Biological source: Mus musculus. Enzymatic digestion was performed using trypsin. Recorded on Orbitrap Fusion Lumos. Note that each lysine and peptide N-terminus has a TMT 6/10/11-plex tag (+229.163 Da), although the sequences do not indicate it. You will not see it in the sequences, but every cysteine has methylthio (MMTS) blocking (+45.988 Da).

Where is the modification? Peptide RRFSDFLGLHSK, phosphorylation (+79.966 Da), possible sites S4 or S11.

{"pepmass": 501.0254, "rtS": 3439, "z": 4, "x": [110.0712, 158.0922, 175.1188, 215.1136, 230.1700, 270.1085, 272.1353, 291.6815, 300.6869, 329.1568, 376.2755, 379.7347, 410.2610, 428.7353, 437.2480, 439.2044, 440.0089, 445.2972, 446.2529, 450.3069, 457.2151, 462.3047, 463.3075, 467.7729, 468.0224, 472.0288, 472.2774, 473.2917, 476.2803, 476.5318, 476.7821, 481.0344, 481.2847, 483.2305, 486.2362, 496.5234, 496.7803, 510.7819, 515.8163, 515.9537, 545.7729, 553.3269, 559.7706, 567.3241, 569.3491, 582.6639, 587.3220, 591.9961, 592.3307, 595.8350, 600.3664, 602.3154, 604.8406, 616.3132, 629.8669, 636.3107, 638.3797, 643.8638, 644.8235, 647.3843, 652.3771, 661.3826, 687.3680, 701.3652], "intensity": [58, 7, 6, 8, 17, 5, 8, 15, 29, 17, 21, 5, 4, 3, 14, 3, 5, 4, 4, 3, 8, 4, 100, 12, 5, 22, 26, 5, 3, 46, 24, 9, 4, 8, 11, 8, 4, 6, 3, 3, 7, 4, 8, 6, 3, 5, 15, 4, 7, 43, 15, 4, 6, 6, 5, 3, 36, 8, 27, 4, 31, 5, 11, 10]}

Ion evidence (y3 2+ at 300.6869, y2 at 463.3075 and b8 2+ at 644.8235) fits S4, not S11. The residue carrying it is S4: RRFS[+79.9663]DFLGLHSK.

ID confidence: almost certain
Assigned peaks: 463.31 = y2, 110.07 = imm. H, 476.53 = prec-H3PO4 4+, 595.84 = b8-H3PO4 2+, 652.38 = b9-H3PO4 2+, 300.69 = y3 2+, 644.82 = b8 2+, 476.78 = prec-H3PO4 4+ 13C, 376.28 = y1, 230.17 = whole tag, 291.68 = y3-H2O 2+, 600.37 = y3, 437.25 = b5-H3PO4 2+, 486.24 = b5 2+, 701.37 = b9 2+, 559.77 = b6 2+, 496.52 = prec-H2O 4+, 616.31 = b7 2+, 510.78 = b6-H3PO4 2+, 567.32 = b7-H3PO4 2+, 379.73 = b4-H3PO4 2+, 445.30 = y2-H2O, 636.31 = b8-NH3 2+, 515.82 = y7 2+